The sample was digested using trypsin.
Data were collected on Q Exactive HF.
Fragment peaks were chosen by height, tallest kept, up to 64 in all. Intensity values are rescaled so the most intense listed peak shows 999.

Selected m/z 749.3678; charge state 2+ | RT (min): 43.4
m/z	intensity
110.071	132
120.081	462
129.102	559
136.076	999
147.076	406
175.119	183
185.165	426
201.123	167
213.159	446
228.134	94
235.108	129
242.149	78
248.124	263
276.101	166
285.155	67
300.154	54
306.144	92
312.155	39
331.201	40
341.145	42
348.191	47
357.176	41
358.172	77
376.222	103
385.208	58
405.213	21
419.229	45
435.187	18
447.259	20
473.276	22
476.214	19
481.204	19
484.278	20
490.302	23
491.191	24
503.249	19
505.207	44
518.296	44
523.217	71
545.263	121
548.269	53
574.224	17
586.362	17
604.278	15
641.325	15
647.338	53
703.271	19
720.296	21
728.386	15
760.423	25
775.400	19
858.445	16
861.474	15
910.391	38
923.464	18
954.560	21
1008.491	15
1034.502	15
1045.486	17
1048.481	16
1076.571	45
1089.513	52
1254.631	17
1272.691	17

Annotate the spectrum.
136.076: Imm-Y, 213.159: b2, 185.165: a2, 147.076: y1, 248.124: y2, 201.123: int(LS), 276.101: int(QM(+15.99)), 235.108: int(YA), 376.222: b3, 306.144: int(YAA), 358.172: y3-H2O, 523.217: y4, 385.208: int(AAEL), 647.338: b6, 348.191: int(LYA), 419.229: int(LYAA), 518.296: b5, 505.207: y4-H2O, 760.423: b7, 491.191: int(SQM(+15.99)Q), 490.302: a5, 720.296: y6-H2O, 447.259: b4, 476.214: int(LSQM(+15.99)), 435.187: int(YAAE)

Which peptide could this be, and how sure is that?
1) VLYAAELSQM(+15.99)QTQ (prob. 99%)